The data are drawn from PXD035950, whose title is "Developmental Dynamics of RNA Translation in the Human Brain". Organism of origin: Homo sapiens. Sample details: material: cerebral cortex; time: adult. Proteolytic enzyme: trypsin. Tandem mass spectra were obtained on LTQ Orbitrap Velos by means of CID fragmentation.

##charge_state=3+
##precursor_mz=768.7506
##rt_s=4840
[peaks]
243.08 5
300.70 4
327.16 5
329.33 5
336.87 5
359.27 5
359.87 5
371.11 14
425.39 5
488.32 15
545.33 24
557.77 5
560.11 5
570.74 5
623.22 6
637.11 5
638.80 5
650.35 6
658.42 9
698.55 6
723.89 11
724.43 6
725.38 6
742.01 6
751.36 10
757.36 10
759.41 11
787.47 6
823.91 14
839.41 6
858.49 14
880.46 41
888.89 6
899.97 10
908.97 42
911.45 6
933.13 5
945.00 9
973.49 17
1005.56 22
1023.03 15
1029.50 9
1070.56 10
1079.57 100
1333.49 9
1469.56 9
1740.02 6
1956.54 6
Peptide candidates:
* KESGDVLLSGAEIFAELGEVIK (confidence 90%)
Bond coverage: 9 of 21 | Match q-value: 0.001 | Taxon: Homo sapiens | Measured neutral mass: 2303.230 Da | Peptide ends: one end was not made by the enzyme
Explained peaks:
mz,ion
327.16,b3-H2O+
359.27,y3+
545.33,y5+
650.35,b13++
658.42,y6+
723.89,b14++
759.41,b15++
787.47,y7+
823.91,b16++
858.49,y8+
880.46,b17++
899.97,b18-H2O++
908.97,b18++
973.49,b19++
1005.56,y9+
1023.03,b20++
1070.56,b21-H2O++
1079.57,b21++